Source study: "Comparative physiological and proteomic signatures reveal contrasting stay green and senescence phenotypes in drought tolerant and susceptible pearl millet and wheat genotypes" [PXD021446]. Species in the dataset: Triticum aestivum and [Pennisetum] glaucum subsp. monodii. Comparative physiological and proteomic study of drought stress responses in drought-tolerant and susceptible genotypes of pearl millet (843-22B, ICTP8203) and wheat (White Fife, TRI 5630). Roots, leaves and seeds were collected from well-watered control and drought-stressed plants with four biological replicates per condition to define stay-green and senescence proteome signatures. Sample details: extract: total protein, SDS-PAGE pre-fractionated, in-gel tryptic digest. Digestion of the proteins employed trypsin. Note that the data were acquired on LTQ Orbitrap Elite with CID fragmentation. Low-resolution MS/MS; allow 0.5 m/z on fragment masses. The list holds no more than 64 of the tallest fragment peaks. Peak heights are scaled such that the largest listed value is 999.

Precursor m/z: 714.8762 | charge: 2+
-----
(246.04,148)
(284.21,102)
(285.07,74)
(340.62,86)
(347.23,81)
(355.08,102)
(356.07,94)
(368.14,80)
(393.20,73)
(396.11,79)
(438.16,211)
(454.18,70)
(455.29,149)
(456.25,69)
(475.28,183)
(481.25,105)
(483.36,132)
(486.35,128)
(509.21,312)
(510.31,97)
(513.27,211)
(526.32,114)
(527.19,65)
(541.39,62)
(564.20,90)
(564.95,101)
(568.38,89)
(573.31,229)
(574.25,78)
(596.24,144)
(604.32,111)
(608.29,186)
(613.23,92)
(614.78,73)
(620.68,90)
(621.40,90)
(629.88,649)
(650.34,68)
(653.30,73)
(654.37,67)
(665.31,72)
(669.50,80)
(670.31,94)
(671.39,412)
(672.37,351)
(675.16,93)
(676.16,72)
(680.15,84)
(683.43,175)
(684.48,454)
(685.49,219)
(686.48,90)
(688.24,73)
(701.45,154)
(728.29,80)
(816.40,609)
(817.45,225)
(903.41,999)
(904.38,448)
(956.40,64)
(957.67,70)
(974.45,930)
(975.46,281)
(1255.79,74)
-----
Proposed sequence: GIIK[Carbamyl]ASDPEQTAR
Probability: 90%
Competing matches: nothing close
Formula: C59H101N19O22; Calculated mass: 1427.7369 Da; Precursor error: +0.7 ppm; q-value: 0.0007; Order taken from the database: G1-I2, A12-R13
Ion assignments: y8 at 903.41; y9 at 974.45; y11^2 at 629.88; y7 at 816.40; y8 isotope at 904.38; y9 isotope at 975.46; y10^2 at 573.31; y7 isotope at 817.45; y4 at 475.28; y6 at 701.45; b4 at 455.29; y2 at 246.04; b6-NH3 at 596.24; b5 at 526.32; y5 at 604.32; b3 at 284.21; b6 at 613.23; y3 at 347.23; b7 at 728.29; y9-H2O at 956.40